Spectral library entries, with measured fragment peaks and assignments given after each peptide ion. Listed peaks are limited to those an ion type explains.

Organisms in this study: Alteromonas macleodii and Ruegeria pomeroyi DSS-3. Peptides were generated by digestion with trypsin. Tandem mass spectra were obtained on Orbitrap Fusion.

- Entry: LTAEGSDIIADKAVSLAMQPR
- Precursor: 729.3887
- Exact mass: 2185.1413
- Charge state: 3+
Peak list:
[157.134,29] "IA-28 internal"
[171.113,30] "AV internal"
[173.092,51] "TA internal"
[175.119,52] "y1"
[185.129,29] "IA internal"
[187.144,90] "a2"
[197.128,94] "b2-18"
[199.180,65] "II-28 internal"
[201.123,44] "SL internal"
[215.139,75] "b2"
[227.175,47] "II internal"
[229.117,47] "DI internal"
[268.165,52] "b3-18"
[272.171,33] "y2"
[531.270,30] "y4"
[602.310,50] "y5"
[802.422,100] "y7"
[886.472,66] "y17^2+"
[901.492,72] "y8"
[950.996,29] "y18^2+"
[972.527,87] "y9"
[986.512,66] "y19^2+"
[1100.629,45] "y10"
[1215.645,50] "y11"
[1286.686,89] "y12"
[1399.780,40] "y13"
Assignment confidence: 99%